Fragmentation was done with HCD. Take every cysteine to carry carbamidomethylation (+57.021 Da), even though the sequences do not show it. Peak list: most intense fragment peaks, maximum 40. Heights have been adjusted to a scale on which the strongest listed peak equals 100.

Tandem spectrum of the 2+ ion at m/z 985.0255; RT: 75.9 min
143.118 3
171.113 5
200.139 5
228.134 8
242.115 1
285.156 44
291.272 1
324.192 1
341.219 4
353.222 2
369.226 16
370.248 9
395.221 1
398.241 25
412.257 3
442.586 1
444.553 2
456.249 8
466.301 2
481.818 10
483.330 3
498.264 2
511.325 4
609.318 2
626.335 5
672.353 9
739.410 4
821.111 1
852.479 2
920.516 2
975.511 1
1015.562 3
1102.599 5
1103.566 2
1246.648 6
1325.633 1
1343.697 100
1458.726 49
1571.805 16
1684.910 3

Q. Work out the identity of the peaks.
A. y3 +PPR (369.226), y4 +E (498.264), y5 +Q (626.335), y6 +L (739.410), y8 +YL (1015.562), y9 +S (1102.599), y11 +GS (1246.648), y12++ +P (672.353), y13 +D (1458.726), y14 +L (1571.805), y15 +L (1684.910), b2 +AV (171.113), b3 +N (285.156), b4 +L (398.241), b5 +L (511.325), b6-NH3 (609.318), a2 (143.118), a4 (370.248), a5 (483.330), internal NL-CO (200.139), internal NL (228.134), internal PGS (242.115), internal NLL (341.219), internal NLLD (456.249)

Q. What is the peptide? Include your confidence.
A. AVNLLDPGSSYLLQEPPR
Estimated probability: 0.99